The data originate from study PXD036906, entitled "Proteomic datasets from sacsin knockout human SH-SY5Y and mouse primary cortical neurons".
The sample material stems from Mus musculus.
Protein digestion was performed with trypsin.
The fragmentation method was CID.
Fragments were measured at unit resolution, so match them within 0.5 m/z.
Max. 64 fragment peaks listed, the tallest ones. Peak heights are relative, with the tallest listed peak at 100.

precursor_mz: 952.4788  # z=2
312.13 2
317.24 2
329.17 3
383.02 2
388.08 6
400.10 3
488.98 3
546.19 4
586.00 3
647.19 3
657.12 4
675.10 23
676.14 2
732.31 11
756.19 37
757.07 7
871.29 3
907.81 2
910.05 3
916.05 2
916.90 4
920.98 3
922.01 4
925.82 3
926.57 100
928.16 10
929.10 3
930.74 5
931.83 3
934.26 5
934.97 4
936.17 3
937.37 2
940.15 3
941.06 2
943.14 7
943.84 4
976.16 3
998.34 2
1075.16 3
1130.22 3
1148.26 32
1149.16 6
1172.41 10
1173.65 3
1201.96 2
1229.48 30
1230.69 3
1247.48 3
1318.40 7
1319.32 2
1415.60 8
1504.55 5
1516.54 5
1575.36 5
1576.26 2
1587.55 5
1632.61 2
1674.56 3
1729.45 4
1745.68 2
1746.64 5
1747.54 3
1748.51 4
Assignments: {"312.13": "y3-NH3", "329.17": "y3", "383.02": "y4-NH3", "388.08": "b2", "400.10": "y4", "488.98": "b3", "546.19": "b4", "586.00": "y5", "647.19": "a5", "675.10": "b5", "676.14": "b5 isotope", "732.31": "b6", "756.19": "y7", "757.07": "y7 isotope", "871.29": "y8", "928.16": "y9", "929.10": "y9 isotope", "976.16": "b8", "1130.22": "b10-H2O", "1148.26": "b10", "1149.16": "b10 isotope", "1172.41": "y11", "1229.48": "y12", "1247.48": "b11", "1318.40": "b12", "1319.32": "b12 isotope", "1415.60": "y14", "1504.55": "b13", "1516.54": "y15", "1587.55": "y16", "1632.61": "b15"}
Call: [TMT6plex]-SATGEGPFGDVAWAGPR
Probability: 99%
Mods: a TMT 6/10/11-plex tag on the N-terminus
Precursor error: +0.2 ppm
Share of listed intensity explained: 54%
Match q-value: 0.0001
Precursor neutral mass: 1902.943 Da
Order not shown by the fragments: P7-F8, P16-R17